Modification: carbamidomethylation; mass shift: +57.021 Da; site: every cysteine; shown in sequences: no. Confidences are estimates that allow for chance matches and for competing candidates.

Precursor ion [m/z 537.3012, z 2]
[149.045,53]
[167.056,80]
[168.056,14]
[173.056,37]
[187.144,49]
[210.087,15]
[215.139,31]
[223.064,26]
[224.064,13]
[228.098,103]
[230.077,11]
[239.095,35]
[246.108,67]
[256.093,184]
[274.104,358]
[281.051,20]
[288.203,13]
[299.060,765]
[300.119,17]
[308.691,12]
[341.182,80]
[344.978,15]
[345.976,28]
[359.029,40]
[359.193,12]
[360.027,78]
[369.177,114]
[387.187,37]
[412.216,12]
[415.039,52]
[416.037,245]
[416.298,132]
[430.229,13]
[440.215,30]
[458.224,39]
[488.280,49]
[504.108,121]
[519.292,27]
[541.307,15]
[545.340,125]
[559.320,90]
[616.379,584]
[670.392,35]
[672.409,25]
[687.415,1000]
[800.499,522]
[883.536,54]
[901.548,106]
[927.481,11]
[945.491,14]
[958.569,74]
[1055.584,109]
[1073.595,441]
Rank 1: DGTLAAELRK 99%
Theoretical neutral mass: 1072.5877 Da; Precursor mass error: +0.2 ppm; Matched intensity: 65%; Bonds covered: 8 of 9; Neutral mass: 1072.588 Da; Residues whose order the peaks leave open: L8-R9
Fragment matches: 687.415 (y6), 616.379 (y5), 800.499 (y7), 1073.595 (precursor), 274.104 (b3), 256.093 (b3-H2O), 416.298 (y3), 545.340 (y4), 369.177 (b4-H2O), 901.548 (y8), 958.569 (y9), 246.108 (a3), 883.536 (y8-H2O), 187.144 (TL-CO internal), 458.224 (b5), 173.056 (b2), 387.187 (b4), 670.392 (y6-NH3), 215.139 (TL internal), 440.215 (b5-H2O), 430.229 (a5), 359.193 (a4), 308.691 (y5^2), 927.481 (b9)

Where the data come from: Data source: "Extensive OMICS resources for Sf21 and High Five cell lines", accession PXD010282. Species in the dataset: Spodoptera frugiperda and Trichoplusia ni. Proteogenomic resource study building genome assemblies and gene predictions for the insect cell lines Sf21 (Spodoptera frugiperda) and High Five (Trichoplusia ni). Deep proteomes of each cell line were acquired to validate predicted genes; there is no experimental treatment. Recorded for this sample: strain: High Five; material: cells; extract: tryptic peptides, high pH reversed-phase prefractionated; method: MaxQuant Andromeda peak list, HCD FTMS. Proteolysis: trypsin. Fragment peaks have been charge-reduced to 1+ wherever their charge could be determined.